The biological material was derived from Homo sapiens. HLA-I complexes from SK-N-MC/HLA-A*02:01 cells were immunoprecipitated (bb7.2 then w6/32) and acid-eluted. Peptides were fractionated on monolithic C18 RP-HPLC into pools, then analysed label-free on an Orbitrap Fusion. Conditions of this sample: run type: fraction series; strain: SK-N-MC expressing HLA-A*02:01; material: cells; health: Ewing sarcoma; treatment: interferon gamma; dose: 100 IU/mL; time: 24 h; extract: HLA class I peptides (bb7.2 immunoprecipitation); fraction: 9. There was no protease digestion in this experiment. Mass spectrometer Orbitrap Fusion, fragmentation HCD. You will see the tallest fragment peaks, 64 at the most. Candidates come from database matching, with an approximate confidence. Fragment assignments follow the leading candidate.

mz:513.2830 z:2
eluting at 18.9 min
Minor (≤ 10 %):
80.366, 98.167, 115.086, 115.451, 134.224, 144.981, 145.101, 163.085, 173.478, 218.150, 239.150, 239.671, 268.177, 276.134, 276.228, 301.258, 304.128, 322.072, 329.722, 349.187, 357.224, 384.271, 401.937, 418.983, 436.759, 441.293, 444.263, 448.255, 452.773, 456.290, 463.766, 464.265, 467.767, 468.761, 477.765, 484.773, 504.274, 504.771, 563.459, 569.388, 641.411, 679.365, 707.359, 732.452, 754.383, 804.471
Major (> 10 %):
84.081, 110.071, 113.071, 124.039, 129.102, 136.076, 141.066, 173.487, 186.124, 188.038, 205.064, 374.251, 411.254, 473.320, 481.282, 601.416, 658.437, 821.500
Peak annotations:
- 218.150: y2
- 374.251: y3
- 473.320: y4
- 601.416: y5
- 658.437: y6
- 329.722: y6++
- 821.500: y7
- 411.254: y7++
- 484.773: y8++
- 205.064: b2
- 468.761: b8++
- 357.224: y3-NH3
- 456.290: y4-NH3
- 641.411: y6-NH3
- 804.471: y7-NH3
- 452.773: y8-CH4SO++
- 141.066: b2-CH4SO
- 304.128: b3-CH4SO
- 481.282: prec-CH4SO++
- 504.274: prec-H2O++
- 504.771: prec-NH3++
- 186.124: int(GK)
- 349.187: int(YGK)
- 384.271: int(KVR)
- 441.293: int(GKVR)
- 448.255: int(YGKV)
- 84.081: immonium K-NH3
- 136.076: immonium Y
Best match: GM[+15.9949]YGKVRKA [99%]
Theoretical neutral mass: 1024.5488 Da | Backbone bonds with an ion: 8 of 8 | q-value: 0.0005 | Source protein: Golgin subfamily A member 5 (GOLGA5, Q8TBA6) | Position in protein: 668-676 | Precursor neutral mass: 1024.551 Da | Order not fixed by the main ion series: none